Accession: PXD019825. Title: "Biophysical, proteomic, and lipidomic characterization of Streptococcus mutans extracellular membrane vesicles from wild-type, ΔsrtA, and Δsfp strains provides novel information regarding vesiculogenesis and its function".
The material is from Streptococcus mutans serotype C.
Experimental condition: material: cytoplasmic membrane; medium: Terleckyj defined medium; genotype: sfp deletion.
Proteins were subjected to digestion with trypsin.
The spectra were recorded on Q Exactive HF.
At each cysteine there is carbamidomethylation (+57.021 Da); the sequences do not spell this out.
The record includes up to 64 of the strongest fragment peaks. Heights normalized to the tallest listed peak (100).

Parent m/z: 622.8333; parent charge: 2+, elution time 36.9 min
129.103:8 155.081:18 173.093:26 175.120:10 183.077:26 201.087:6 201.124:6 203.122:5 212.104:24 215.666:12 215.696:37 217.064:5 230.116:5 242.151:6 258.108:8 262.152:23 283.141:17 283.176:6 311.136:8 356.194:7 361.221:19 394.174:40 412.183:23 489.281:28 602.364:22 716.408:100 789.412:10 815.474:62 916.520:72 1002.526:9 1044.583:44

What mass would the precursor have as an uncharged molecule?
The calculation (m/z − 1.00728) × 2 returns 1243.652 Da.

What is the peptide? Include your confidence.
1) EAGATVNLQVSR (99%)

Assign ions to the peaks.
175.120,y1
262.152,y2
361.221,y3
489.281,y4
602.364,y5
716.408,y6
815.474,y7
916.520,y8
1044.583,y10
201.087,b2
258.108,b3
183.077,b2-H2O
311.136,b4-H2O
412.183,b5-H2O
173.093,a2
230.116,a3
201.124,TV internal
242.151,LQ internal
356.194,NLQ internal

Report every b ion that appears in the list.
b2 and b3.